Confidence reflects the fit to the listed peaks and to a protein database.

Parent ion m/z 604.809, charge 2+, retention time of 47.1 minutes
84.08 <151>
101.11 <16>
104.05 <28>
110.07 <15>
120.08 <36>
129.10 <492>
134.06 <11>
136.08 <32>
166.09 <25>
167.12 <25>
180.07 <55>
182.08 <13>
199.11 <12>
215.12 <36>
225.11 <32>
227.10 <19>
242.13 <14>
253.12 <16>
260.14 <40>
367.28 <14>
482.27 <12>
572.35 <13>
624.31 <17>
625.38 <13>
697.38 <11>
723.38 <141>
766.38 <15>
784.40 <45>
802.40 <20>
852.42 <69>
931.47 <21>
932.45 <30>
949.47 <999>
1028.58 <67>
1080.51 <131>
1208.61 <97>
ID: KMPEVRQSSF (prob. 99%)
Mods: none | Theoretical neutral mass: 1207.6019 Da | Intensity explained: 67% | Bonds covered: 7 of 9 | Source protein: Transportin-1 (TNPO1, Q92973) | Position in protein: 687-696 | Species: Homo sapiens | Precursor neutral mass: 1207.603 Da | Order not shown by the fragments: R6-S8
Ion assignments:
84.08 → K-NH3 immonium
101.11 → a_1
104.05 → M immonium
120.08 → F immonium
166.09 → y_1
199.11 → int(PE-CO)
227.10 → int(PE)
242.13 → b_2-H2O
253.12 → y_2
260.14 → b_2
482.27 → int(PEVR)
624.31 → y_5
723.38 → y_6
852.42 → y_7
931.47 → y_8-H2O
932.45 → y_8-NH3
949.47 → y_8
1080.51 → y_9
1208.61 → prec

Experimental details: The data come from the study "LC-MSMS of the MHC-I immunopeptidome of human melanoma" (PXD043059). The sample was sourced from Homo sapiens. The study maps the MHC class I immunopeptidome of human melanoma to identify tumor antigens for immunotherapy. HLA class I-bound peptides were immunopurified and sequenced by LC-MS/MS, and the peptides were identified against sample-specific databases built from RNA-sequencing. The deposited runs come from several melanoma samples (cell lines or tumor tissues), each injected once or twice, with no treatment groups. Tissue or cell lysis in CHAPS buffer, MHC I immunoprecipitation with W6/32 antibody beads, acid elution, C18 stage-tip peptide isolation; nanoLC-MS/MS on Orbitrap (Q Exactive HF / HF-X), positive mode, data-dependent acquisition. The sample: extract: MHC class I immunoprecipitated peptides. Note that the peptides were measured with no protease digestion.